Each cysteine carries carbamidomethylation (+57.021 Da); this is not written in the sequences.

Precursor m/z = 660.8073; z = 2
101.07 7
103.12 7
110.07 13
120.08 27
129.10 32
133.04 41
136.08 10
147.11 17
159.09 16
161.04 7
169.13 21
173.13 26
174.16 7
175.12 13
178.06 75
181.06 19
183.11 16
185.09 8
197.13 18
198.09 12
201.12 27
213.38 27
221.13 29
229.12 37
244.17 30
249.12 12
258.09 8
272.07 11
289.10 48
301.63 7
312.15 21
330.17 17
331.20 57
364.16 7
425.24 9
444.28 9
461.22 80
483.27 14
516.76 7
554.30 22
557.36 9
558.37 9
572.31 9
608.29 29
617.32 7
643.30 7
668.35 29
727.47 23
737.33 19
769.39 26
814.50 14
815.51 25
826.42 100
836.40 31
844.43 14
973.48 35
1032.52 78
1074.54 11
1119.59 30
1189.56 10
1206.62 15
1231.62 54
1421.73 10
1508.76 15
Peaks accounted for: 147.11 [y1]; 364.16 [y3]; 461.22 [y4]; 608.29 [y5]; 737.33 [y6]; 836.40 [y7]; 1032.52 [y9]; 516.76 [y9(2+)]; 289.10 [b2]; 129.10 [y1-H2O]; 272.07 [b2-NH3]; 133.04 [a1]; 425.24 [internal PVVE]; 572.31 [internal PVVEF]; 101.07 [imm(Q)]; 120.08 [imm(F)]
First choice: CQPVVEFPCGK (prob. 99%)
Modified residues: only the fixed ones | Formula: C57H89N15O17S2 | Monoisotopic mass: 1319.6002 Da | Error: -0.1 ppm | Specificity: one end was not made by the enzyme | Residues the ladder does not order: C1-Q2, P3-V4, C9-G10

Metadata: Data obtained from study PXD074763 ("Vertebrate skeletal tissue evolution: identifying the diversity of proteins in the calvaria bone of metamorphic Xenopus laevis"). This sample is of Xenopus laevis origin. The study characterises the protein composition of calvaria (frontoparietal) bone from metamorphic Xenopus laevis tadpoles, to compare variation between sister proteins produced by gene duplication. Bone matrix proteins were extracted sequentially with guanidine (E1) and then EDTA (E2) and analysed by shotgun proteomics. Stage NF60 calvaria cleaned with collagenase/trypsin and dried, chondroitinase-treated, then extracted sequentially with 4 M guanidine (E1) and 0.5 M EDTA (E2). SP3 cleanup and trypsin digestion, reversed-phase nanoLC on UltiMate 3000 with Q Exactive HF-X, HCD. Proteolytic enzyme: trypsin. Instrument: Q Exactive HF-X. Charge deconvolution was applied to those fragments whose charge was readable.